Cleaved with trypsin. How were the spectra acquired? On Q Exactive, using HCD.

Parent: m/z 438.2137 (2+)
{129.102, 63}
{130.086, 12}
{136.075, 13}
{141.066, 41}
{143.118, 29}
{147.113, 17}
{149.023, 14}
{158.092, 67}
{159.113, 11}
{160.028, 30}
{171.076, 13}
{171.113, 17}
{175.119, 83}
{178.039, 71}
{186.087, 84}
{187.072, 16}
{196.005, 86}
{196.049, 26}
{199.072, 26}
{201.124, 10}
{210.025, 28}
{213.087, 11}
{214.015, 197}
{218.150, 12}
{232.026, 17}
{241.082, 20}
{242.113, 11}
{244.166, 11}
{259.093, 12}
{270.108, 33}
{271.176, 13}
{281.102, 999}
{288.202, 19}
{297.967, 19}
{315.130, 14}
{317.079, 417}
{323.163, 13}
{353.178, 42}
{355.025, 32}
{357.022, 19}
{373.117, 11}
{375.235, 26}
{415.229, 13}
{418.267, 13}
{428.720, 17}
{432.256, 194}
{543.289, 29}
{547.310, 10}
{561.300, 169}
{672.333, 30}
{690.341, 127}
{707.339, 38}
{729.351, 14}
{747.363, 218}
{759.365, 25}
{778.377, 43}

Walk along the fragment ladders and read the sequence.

The precursor sits at m/z 438.2137 with charge 2+, so the neutral mass is 874.413 Da.

In the y series, reading runs from the C-terminus and begins at water plus a proton (19.018):
y1 175.119: +156.101 = R
y2 288.202: +113.083 = L/I
y3 375.235: +87.033 = S
y4 432.256: +57.021 = G
y5 561.300: +129.044 = E
y6 690.341: +129.041 = E
y7 747.363: +57.022 = G
From the last y ion to the whole peptide (MH+): 128.06 = A with the terminal +57.02

b ladder, read from the N-terminal end, beginning with a proton (1.007):
b2 186.087: +185.080 = tentatively A + N, or G + Q, order unknown
b3 315.130: +129.043 = E

Peptide matched to the spectrum: (cam)-AGEEGSIR, computed mass 874.414 Da. The ladders do not distinguish L from I.

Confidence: very likely, 85%
Fragment annotation: {"175.119": "y1", "288.202": "y2", "375.235": "y3", "432.256": "y4", "561.300": "y5", "690.341": "y6", "747.363": "y7", "186.087": "b2", "315.130": "b3", "271.176": "y2-NH3", "415.229": "y4-NH3", "543.289": "y5-H2O", "672.333": "y6-H2O", "729.351": "y7-H2O", "158.092": "a2"}